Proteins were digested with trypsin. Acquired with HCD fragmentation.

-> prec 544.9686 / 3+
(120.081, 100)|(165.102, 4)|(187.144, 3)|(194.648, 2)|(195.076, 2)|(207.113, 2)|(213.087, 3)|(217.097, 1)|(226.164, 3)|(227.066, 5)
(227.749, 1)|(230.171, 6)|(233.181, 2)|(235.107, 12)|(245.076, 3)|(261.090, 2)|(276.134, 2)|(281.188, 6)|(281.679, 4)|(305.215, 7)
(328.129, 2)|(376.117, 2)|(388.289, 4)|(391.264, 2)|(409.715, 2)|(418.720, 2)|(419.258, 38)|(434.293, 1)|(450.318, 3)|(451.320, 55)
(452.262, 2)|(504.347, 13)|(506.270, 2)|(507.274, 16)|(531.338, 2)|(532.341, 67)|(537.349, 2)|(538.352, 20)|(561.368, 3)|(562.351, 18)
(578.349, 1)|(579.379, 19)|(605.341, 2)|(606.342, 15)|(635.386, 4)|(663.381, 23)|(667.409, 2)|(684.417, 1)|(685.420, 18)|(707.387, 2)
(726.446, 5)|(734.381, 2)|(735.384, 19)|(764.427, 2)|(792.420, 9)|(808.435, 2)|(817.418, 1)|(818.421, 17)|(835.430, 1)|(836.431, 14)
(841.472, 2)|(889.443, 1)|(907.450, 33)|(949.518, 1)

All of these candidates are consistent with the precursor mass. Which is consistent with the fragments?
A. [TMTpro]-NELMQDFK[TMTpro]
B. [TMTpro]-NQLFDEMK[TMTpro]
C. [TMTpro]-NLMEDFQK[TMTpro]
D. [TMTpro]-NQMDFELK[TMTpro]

C fits best. Matched b and y ions: 5 for A, 3 for B, 10 for C and 3 for D.

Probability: 99%
Ions assigned:
m/z 451.320: y1+
m/z 226.164: y1++
m/z 579.379: y2+
m/z 726.446: y3+
m/z 841.472: y4+
m/z 419.258: b1+
m/z 532.341: b2+
m/z 663.381: b3+
m/z 792.420: b4+
m/z 907.450: b5+
m/z 434.293: y1-NH3+
m/z 561.368: y2-H2O+
m/z 562.351: y2-NH3+
m/z 281.679: y2-NH3++
m/z 889.443: b5-H2O+
m/z 391.264: a1+
m/z 504.347: a2+
m/z 635.386: a3+
m/z 764.427: a4+
m/z 227.066: int(ED-H2O)
m/z 245.076: int(ED)
m/z 261.090: int(ME)
m/z 276.134: int(FQ)
m/z 376.117: int(MED)
m/z 120.081: immonium F
m/z 305.215: intact tag
Probably mixed in: [TMTpro]-SDVETIFSK[TMTpro] [z=3] - b2+ 507.274, y2+ 538.352, b3+ 606.342, y3+ 685.420, b4+ 735.384, b5+ 836.431, b6+ 949.518